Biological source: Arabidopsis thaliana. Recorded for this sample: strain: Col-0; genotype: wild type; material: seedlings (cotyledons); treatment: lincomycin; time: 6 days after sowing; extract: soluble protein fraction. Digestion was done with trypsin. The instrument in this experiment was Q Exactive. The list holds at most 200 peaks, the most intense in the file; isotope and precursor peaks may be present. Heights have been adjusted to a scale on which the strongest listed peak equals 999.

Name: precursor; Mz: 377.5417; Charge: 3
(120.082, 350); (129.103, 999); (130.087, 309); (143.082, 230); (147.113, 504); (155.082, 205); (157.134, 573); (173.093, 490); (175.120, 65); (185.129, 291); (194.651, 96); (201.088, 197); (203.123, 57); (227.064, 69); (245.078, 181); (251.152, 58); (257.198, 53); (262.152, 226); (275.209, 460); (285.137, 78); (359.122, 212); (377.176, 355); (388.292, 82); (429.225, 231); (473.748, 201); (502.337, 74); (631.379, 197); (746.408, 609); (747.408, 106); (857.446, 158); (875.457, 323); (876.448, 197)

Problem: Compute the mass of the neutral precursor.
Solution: It is 1129.603 Da, since (m/z − 1.00728) × 3 gives that value.

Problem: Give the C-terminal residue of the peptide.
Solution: K, lysine.

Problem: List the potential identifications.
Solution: LAAEDENIKK
Confidence: high, 99%

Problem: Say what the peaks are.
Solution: 129.103 [y1-H2O] | 746.408 [y6] | 157.134 [a2] | 147.113 [y1] | 173.093 [int AE-CO] | 275.209 [y2] | 875.457 [y7] | 130.087 [y1-NH3] | 185.129 [b2] | 429.225 [y7-H2O++] | 143.082 [int AA] | 359.122 [int DEN] | 473.748 [y8++] | 201.088 [int AE] | 631.379 [y5] | 245.078 [int ED] | 857.446 [y7-H2O] | 747.408 [y6 iso1] | 194.651 [y3++] | 388.292 [y3] | 502.337 [y4] | 257.198 [y2-H2O]

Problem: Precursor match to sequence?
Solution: Computed m/z 377.5399, giving +4.7 ppm error.

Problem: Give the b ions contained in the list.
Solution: b2.

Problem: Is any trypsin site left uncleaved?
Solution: 1, C-terminal to K9.

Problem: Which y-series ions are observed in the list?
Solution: y1, y2, y3, y4, y5, y6, y7 and y8.